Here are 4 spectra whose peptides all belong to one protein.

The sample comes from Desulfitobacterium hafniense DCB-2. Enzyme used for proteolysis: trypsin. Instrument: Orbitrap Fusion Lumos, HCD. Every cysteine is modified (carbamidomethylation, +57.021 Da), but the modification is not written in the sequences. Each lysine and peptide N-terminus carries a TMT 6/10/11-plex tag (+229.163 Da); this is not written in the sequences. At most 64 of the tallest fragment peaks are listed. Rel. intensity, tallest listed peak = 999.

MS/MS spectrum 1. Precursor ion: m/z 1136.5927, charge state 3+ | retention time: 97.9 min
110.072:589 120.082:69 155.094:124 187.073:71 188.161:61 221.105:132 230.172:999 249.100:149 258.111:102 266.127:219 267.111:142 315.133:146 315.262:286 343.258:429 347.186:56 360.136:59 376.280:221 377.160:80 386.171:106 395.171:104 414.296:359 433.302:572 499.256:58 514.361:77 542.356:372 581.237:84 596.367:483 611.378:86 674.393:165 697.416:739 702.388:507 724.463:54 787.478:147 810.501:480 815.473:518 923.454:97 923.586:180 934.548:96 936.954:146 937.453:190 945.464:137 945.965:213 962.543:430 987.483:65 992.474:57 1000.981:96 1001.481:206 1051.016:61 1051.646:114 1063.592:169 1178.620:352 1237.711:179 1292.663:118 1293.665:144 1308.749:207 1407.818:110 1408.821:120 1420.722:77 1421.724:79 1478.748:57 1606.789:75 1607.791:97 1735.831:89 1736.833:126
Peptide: IAQCLFTDNQGEEHQVAGEQIITYGK
Estimated confidence: 99%
Matched peaks: 110.072 is Imm-H; 120.082 is Imm-F; 187.073 is GE internal; 230.172 is tag ion; 249.100 is EH-18 internal; 258.111 is EQ internal; 266.127 is HQ internal; 267.111 is EH internal; 315.133 is QGE internal; 315.262 is a1; 343.258 is b1; 360.136 is AQC internal; 376.280 is y1; 377.160 is EHQ-18 internal; 386.171 is AGEQ internal; 395.171 is EHQ internal; 414.296 is b2; 433.302 is y2; 514.361 is a3; 542.356 is b3; 596.367 is y3; 674.393 is a4; 697.416 is y4; 702.388 is b4; 787.478 is a5; 810.501 is y5; 815.473 is b5; 923.586 is y6; 934.548 is a6; 936.954 is b14(2+); 937.453 is b14(2+) isotope; 962.543 is b6; 992.474 is b15-17(2+); 1000.981 is b15(2+); 1001.481 is b15(2+) isotope; 1051.646 is y7; 1063.592 is b7; 1178.620 is b8; 1237.711 is y9; 1292.663 is b9; 1293.665 is b9 isotope; 1308.749 is y10; 1407.818 is y11; 1408.821 is y11 isotope; 1420.722 is b10; 1421.724 is b10 isotope; 1606.789 is b12; 1607.791 is b12 isotope; 1735.831 is b13; 1736.833 is b13 isotope

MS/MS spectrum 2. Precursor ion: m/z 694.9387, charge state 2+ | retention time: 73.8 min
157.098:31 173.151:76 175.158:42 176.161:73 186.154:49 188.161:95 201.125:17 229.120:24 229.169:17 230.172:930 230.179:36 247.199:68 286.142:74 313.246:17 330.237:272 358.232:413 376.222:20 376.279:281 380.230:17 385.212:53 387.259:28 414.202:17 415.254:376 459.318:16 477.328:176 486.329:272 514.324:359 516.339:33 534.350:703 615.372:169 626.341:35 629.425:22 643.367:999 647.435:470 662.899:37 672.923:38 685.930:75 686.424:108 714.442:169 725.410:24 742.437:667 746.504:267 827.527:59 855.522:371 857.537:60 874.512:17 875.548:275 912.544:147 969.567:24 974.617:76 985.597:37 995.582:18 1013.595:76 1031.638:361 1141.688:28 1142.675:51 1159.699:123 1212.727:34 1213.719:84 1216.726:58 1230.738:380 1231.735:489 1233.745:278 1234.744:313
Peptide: QGVEVIGTK
Estimated confidence: 99%
Matched peaks: 157.098 is GV internal; 201.125 is VE-28 internal; 229.120 is VE internal; 230.172 is tag ion; 286.142 is GVE internal; 330.237 is a1; 358.232 is b1; 376.279 is y1; 385.212 is GVEV internal; 387.259 is a2; 415.254 is b2; 459.318 is y2-18; 477.328 is y2; 486.329 is a3; 514.324 is b3; 516.339 is y3-18; 534.350 is y3; 615.372 is a4; 626.341 is b4-17; 629.425 is y4-18; 643.367 is b4; 647.435 is y4; 685.930 is precursor-18(2+); 686.424 is precursor-17(2+); 714.442 is a5; 725.410 is b5-17; 742.437 is b5; 746.504 is y5; 827.527 is a6; 855.522 is b6; 857.537 is y6-18; 875.548 is y6; 912.544 is b7; 974.617 is y7; 985.597 is a8; 995.582 is b8-18; 1013.595 is b8; 1031.638 is y8

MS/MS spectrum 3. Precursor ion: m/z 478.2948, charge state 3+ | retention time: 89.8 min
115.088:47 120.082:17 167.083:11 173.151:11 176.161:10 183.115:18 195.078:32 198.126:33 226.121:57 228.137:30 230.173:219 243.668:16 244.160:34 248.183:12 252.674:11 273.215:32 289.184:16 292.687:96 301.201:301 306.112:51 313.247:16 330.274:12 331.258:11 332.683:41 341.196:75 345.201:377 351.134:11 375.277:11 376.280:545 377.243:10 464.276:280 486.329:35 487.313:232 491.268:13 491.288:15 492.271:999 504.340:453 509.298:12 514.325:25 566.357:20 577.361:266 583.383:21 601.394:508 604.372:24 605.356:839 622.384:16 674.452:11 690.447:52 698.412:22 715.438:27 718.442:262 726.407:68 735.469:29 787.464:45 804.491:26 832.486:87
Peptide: DFILNPQK
Estimated confidence: 99%
Matched peaks: 120.082 is Imm-F; 198.126 is PQ-28 internal; 226.121 is PQ internal; 228.137 is LN internal; 230.173 is tag ion; 244.160 is y2-17(2+); 252.674 is y2(2+); 292.687 is y3-17(2+); 301.201 is y3(2+); 345.201 is b1; 376.280 is y1; 464.276 is a2; 486.329 is y2-18; 487.313 is y2-17; 492.271 is b2; 504.340 is y2; 577.361 is a3; 583.383 is y3-18; 601.394 is y3; 605.356 is b3; 690.447 is a4; 698.412 is y4-17; 715.438 is y4; 718.442 is b4; 804.491 is a5; 832.486 is b5

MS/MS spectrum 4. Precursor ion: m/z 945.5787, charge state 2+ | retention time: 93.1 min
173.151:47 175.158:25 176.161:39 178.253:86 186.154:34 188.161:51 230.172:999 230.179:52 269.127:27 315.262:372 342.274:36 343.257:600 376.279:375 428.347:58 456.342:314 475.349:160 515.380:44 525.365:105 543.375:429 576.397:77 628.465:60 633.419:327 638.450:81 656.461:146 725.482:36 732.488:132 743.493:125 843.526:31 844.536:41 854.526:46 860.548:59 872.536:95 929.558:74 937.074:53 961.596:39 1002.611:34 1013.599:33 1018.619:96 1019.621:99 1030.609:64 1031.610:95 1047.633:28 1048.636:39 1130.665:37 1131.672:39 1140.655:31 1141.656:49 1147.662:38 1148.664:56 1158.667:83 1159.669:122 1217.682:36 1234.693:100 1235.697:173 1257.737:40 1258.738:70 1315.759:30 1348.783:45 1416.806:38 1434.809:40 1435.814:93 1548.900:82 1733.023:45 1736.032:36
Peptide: IISISEGTQVGTVK
Estimated confidence: 99%
Matched peaks: 230.172 is tag ion; 315.262 is a1; 343.257 is b1; 376.279 is y1; 428.347 is a2; 456.342 is b2; 475.349 is y2; 515.380 is a3; 525.365 is b3-18; 543.375 is b3; 576.397 is y3; 628.465 is a4; 633.419 is y4; 638.450 is b4-18; 656.461 is b4; 725.482 is b5-18; 732.488 is y5; 743.493 is b5; 843.526 is y6-17; 844.536 is a6; 854.526 is b6-18; 860.548 is y6; 872.536 is b6; 929.558 is b7; 961.596 is y7; 1002.611 is a8; 1018.619 is y8; 1019.621 is y8 isotope; 1030.609 is b8; 1130.665 is a9; 1131.672 is a9 isotope; 1140.655 is b9-18; 1147.662 is y9; 1158.667 is b9; 1234.693 is y10; 1257.737 is b10; 1416.806 is y12-18; 1434.809 is y12

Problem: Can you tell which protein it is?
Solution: PRC-barrel domain-containing protein (Dhaf_3061, B8G023).

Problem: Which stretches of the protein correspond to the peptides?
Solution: IISISEGTQVGTVK (12-25), DFILNPQK (26-33), QGVEVIGTK (89-97), IAQCLFTDNQGEEHQVAGEQIITYGK (121-146).

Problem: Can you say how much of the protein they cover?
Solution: 21% coverage, from 57 of 268 residues.